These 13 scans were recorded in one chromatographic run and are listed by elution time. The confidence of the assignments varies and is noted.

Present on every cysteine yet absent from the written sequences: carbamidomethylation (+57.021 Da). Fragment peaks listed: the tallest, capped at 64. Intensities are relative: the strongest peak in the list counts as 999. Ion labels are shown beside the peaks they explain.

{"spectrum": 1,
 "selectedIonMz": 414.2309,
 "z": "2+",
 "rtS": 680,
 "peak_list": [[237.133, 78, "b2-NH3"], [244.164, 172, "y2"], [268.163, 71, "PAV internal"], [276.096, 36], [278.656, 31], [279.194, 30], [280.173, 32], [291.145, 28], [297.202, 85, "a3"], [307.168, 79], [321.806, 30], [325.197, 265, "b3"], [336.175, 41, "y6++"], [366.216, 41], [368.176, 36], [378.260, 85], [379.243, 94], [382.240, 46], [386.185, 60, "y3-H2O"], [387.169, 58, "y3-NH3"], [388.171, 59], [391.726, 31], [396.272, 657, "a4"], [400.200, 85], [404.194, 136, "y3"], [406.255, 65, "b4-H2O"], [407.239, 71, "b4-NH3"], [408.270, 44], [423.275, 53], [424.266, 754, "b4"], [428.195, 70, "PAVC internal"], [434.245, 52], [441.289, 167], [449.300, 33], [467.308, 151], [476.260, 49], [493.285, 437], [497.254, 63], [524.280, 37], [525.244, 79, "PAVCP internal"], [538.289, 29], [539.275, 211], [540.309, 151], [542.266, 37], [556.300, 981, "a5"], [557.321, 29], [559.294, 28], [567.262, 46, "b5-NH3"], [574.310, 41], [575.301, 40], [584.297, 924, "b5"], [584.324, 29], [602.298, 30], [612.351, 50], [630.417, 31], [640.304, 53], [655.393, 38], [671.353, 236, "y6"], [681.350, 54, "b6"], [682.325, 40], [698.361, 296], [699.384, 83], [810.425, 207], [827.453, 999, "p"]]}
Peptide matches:
1. RPAVCPK (confidence 99%)
Calculated monoisotopic mass: 826.4483 Da | Mass error: -1.3 ppm | Cleavages seen: 5 of 6 | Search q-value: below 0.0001 | Protein match: TIGR02300 family protein (CCNA_03705, A0A0H3CDT2)

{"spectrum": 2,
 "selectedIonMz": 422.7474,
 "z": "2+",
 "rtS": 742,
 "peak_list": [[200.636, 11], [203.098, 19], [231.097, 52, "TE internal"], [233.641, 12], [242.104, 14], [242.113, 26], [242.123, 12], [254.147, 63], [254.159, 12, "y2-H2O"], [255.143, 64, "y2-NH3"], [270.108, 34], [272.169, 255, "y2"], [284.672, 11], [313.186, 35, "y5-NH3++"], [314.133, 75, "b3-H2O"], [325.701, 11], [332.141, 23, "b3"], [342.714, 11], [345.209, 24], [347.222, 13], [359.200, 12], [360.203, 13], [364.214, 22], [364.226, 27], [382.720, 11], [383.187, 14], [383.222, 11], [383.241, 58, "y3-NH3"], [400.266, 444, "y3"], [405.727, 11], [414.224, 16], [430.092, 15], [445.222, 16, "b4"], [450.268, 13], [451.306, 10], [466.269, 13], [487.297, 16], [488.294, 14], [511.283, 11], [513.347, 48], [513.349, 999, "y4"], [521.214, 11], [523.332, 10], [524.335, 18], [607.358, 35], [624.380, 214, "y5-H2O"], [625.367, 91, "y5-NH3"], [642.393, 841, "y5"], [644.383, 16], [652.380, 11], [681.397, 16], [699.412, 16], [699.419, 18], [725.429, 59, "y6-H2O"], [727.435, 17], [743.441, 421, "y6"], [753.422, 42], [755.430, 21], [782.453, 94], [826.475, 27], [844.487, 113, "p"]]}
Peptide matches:
1. TTELKPR (confidence 99%)
Calculated monoisotopic mass: 843.4814 Da | Mass error: -1.4 ppm | Cleavages seen: 5 of 6 | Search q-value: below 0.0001 | Protein match: Cell division protein FtsZ (ftsZ, B8H080)

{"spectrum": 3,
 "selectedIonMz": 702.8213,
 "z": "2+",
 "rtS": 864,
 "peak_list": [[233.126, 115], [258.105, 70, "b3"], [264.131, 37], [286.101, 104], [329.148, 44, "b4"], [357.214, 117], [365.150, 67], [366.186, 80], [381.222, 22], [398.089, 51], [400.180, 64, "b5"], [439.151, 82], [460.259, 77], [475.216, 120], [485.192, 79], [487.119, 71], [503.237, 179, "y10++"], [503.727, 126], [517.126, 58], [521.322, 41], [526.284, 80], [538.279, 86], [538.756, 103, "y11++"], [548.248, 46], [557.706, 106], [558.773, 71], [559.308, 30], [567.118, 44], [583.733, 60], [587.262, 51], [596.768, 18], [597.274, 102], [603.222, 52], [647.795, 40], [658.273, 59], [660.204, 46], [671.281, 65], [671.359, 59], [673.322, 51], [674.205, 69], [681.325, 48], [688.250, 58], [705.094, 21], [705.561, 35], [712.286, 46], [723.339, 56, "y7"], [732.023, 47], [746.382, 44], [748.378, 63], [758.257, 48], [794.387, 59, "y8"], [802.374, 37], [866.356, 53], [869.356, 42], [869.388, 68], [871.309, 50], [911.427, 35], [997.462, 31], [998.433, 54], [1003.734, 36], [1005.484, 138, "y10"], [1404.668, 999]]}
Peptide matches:
1. ADAAAPNASSM[Oxidation]PSAK (confidence 90%)
Calculated monoisotopic mass: 1403.6351 Da | Mass error: -5.0 ppm | Cleavages seen: 5 of 14 | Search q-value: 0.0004 | Protein match: Flagellar biosynthesis protein FlhA (flhA, Q03845)

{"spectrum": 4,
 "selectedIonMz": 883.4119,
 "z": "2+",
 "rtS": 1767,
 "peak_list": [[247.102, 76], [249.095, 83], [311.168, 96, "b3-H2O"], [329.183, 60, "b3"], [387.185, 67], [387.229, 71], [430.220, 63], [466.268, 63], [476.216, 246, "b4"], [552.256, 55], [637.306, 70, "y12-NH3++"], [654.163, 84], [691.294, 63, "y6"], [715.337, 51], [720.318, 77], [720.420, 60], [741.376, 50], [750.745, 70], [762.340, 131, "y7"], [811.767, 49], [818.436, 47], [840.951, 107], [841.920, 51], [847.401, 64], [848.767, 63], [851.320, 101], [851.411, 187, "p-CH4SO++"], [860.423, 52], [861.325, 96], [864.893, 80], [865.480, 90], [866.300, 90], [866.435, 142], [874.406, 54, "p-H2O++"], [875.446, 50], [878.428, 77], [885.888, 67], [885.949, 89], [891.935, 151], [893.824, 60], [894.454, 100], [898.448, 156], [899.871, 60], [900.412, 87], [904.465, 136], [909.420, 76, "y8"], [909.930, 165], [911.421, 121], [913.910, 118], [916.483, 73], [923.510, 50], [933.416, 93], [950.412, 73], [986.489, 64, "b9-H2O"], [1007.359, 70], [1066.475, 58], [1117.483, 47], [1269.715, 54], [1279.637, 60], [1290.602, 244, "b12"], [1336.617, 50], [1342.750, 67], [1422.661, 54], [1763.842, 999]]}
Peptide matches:
1. LNTM[Oxidation]PGQVFANTDEGR (confidence 90%)
Calculated monoisotopic mass: 1764.8101 Da | Mass error: -0.5 ppm | Cleavages seen: 6 of 15 | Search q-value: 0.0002 | Protein match: DUF885 domain-containing protein (CCNA_03148, A0A0H3CAV8)

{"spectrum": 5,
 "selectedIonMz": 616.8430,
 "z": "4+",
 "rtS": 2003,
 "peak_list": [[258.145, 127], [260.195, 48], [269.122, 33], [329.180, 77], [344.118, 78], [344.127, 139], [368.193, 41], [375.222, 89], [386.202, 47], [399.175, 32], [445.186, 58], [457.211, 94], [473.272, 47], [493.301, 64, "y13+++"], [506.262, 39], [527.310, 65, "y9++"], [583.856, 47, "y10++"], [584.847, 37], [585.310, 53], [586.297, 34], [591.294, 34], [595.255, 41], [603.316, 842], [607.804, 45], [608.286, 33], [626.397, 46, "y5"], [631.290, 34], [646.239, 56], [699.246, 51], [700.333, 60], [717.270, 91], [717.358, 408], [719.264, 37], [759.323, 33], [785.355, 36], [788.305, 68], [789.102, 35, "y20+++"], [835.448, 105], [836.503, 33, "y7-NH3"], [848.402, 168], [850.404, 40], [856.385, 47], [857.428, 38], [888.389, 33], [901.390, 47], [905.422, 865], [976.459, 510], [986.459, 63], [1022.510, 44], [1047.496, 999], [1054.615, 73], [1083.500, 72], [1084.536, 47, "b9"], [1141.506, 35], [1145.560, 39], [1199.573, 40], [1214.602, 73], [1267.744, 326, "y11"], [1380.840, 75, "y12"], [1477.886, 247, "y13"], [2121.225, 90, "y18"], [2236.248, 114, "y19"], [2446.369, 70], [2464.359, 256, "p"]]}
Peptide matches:
1. VEDKRTEEPITLEAARPQIIR (confidence 90%)
Calculated monoisotopic mass: 2463.3445 Da | Mass error: -0.7 ppm | Cleavages seen: 9 of 20 | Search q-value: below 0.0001 | Protein match: Parvulin-like PPIase (CCNA_03163, A0A0H3CAX1)
Apparently also in the isolation window: SVAAGMNPMDLK (2+), giving b3 258.145, y2 260.195, b4 329.180, y3 375.222, b5 386.202, y4 506.262, y5 603.316, b7 631.290, y6 717.358, y7 848.402, y8 905.422, y9 976.459, y10 1047.496

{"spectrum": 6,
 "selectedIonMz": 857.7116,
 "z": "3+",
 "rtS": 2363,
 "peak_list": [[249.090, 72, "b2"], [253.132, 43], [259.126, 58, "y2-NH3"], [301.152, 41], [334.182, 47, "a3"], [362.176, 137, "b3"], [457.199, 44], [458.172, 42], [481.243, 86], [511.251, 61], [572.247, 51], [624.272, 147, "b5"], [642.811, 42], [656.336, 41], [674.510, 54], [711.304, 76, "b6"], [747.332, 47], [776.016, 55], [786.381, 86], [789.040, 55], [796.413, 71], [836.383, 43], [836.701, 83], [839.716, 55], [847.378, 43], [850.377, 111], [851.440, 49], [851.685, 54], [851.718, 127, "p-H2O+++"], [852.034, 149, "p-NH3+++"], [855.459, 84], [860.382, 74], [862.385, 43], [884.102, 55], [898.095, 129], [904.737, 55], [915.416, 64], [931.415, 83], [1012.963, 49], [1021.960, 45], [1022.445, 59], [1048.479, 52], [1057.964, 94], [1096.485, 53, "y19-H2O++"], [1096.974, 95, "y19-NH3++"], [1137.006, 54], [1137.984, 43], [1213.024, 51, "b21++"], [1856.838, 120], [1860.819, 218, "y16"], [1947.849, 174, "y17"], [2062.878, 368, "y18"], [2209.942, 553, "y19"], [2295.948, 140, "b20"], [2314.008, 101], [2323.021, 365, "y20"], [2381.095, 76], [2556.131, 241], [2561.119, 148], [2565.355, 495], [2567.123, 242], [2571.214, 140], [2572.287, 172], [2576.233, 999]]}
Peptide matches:
1. M[Oxidation]TLFDSPDFEGHEGVHAFFDEK (confidence 90%)
Calculated monoisotopic mass: 2570.1060 Da | Mass error: +2.7 ppm | Cleavages seen: 7 of 21 | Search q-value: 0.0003 | Protein match: Glutamate dehydrogenase/leucine dehydrogenase (CCNA_02164, A0A0H3CBC2)

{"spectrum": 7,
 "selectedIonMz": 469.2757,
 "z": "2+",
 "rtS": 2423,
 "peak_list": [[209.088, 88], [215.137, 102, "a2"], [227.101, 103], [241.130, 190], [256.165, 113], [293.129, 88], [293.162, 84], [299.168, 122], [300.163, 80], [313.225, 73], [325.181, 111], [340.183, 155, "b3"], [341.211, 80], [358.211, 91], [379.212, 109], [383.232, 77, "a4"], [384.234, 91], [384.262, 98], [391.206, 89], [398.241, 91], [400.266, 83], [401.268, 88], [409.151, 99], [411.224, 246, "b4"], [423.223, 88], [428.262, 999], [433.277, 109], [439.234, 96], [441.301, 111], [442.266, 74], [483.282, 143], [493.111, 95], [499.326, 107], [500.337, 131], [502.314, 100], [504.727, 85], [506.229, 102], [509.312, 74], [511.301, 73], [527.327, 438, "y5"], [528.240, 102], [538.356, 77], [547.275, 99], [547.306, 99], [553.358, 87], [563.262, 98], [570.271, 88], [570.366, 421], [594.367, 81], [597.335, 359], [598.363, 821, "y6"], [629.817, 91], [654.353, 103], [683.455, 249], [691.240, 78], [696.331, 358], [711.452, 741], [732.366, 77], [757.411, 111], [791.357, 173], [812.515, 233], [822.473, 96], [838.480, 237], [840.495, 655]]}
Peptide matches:
1. LEPALAPAR (confidence 80%)
2. none of these (confidence 20%)

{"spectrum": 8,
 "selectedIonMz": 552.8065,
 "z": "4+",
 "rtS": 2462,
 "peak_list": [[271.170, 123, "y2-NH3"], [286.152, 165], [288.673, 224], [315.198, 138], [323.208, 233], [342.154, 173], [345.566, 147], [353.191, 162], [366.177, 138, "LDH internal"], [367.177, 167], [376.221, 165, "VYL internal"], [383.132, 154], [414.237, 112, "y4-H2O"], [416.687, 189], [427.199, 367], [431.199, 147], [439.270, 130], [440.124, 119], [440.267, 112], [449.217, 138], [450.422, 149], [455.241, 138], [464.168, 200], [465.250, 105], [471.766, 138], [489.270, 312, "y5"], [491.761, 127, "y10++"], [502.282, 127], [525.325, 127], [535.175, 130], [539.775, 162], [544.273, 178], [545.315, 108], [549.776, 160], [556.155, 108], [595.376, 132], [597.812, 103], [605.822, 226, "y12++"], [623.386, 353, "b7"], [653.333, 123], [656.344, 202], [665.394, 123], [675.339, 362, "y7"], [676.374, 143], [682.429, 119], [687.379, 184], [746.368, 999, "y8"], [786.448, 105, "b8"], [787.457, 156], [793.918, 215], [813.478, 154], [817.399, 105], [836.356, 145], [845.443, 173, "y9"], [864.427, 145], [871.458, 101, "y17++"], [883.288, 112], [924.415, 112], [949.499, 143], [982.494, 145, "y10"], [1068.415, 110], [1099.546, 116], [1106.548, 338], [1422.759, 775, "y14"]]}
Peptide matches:
1. ALKPGGVYLVLDHVADAGSGLR (confidence 90%)
Calculated monoisotopic mass: 2207.2063 Da | Mass error: -4.2 ppm | Cleavages seen: 9 of 21 | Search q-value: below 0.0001 | Protein match: Methyltransferase (CCNA_01415, A0A0H3C813)

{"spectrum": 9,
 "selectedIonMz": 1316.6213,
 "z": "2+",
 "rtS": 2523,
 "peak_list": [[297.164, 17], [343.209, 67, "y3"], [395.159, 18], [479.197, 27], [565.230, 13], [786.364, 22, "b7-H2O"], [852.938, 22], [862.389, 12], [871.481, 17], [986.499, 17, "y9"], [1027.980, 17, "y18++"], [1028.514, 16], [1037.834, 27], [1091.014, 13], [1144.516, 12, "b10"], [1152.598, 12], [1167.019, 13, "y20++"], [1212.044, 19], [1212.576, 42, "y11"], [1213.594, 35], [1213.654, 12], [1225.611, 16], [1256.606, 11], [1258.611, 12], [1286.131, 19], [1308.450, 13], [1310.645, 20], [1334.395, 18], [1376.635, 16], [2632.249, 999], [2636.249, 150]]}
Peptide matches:
1. LVSM[Oxidation]MPEGPWLYPEDQTADLPAR (confidence 50%)
2. LVSMM[Oxidation]PEGPWLYPEDQTADLPAR (confidence 40%)
Protein match: GTPase Era (era, B8H630)

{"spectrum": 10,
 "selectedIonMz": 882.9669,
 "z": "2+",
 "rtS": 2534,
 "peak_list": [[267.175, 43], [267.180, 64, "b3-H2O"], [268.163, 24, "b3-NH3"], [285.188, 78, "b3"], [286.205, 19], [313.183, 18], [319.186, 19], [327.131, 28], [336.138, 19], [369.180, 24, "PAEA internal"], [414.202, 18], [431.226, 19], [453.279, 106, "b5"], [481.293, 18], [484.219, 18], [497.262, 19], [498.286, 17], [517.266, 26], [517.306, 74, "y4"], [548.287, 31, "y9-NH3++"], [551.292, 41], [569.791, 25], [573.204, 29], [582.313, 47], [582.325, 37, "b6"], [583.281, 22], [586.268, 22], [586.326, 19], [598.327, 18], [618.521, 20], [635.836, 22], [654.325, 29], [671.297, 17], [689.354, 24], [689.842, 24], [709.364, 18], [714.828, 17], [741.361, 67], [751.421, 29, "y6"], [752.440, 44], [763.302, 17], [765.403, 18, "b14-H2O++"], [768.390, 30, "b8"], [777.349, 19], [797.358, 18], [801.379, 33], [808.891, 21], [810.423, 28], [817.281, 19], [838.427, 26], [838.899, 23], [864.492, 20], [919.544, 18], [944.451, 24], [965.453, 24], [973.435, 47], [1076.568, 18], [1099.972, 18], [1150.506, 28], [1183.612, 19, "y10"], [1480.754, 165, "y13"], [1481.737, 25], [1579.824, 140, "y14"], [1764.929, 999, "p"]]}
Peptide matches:
1. GKVPAEADFVAYWIAK (confidence 90%)
Calculated monoisotopic mass: 1763.9247 Da | Mass error: -3.1 ppm | Cleavages seen: 7 of 15 | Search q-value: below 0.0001 | Protein match: site-specific DNA-methyltransferase (adenine-specific) (CCNA_00869, A0A0H3C6H9)

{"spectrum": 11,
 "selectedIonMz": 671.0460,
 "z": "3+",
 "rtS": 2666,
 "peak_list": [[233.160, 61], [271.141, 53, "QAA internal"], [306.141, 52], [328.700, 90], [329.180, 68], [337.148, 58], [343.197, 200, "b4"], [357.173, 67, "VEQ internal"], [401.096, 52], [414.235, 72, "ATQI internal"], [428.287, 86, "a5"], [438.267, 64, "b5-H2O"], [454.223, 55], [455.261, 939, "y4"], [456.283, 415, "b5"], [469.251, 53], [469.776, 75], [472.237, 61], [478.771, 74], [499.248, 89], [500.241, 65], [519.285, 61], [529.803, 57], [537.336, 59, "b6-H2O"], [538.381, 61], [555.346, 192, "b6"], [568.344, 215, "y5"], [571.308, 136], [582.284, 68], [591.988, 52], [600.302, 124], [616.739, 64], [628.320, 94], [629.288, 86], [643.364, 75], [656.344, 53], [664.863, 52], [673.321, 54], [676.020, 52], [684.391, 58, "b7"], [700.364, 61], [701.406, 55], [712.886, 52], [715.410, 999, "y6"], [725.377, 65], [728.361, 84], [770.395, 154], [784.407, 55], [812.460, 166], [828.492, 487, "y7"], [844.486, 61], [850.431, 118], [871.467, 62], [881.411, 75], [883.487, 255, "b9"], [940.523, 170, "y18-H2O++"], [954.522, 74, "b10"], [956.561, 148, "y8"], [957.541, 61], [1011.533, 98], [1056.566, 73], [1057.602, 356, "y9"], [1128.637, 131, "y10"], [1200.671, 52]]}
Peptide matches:
1. IASAIVEQAATQIFLPNPK (confidence 99%)
Calculated monoisotopic mass: 2010.1150 Da | Mass error: +0.6 ppm | Cleavages seen: 11 of 18 | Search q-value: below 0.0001 | Protein match: Type IV secretion system protein virB4 (CCNA_02501, A0A0H3CAP0)

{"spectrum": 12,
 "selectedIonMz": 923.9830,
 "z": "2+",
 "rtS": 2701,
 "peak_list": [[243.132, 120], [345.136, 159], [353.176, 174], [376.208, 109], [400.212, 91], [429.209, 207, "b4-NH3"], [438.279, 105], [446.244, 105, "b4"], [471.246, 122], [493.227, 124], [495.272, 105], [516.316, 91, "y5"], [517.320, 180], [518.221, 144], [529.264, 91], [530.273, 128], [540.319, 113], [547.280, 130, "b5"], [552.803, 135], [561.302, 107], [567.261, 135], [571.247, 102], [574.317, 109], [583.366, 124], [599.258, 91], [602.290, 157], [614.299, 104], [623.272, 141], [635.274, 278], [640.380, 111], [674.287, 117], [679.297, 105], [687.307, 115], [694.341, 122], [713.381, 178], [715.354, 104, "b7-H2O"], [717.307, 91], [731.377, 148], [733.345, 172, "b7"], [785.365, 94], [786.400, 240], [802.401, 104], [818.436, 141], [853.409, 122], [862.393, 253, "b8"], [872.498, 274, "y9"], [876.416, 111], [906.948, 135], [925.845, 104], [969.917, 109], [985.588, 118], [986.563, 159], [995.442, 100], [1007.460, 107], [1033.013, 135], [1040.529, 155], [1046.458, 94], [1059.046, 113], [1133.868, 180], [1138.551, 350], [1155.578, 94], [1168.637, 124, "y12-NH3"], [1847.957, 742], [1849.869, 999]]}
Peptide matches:
1. VQFATDAELDAAVQVAAK (confidence 90%)
Calculated monoisotopic mass: 1845.9472 Da | Mass error: +2.3 ppm | Cleavages seen: 6 of 17 | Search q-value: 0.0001 | Protein match: methylmalonate-semialdehyde dehydrogenase (CoA acylating) (CCNA_02357, A0A0H3CA89)

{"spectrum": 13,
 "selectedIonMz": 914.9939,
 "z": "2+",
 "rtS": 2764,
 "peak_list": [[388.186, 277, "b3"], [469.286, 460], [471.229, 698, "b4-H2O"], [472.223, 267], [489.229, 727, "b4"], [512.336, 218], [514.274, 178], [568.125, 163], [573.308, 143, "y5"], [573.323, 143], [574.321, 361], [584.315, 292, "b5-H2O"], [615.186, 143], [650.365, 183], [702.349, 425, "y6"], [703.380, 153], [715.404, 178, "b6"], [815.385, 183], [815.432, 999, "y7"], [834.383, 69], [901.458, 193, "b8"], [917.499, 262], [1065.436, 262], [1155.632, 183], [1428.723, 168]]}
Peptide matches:
1. [Gln->pyro-Glu]-QYLTLLADILENGVQR (confidence 90%)
Calculated monoisotopic mass: 1827.9731 Da | Mass error: +0.1 ppm | Cleavages seen: 7 of 15 | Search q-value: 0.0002 | Protein match: Thymidylate synthase (thyA, Q9A6H0)

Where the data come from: Sample from Caulobacter vibrioides NA1000. Recorded for this sample: strain: NA1000; material: whole cells. The peptides come from proteins digested with trypsin. Acquisition instrument: timsTOF Pro.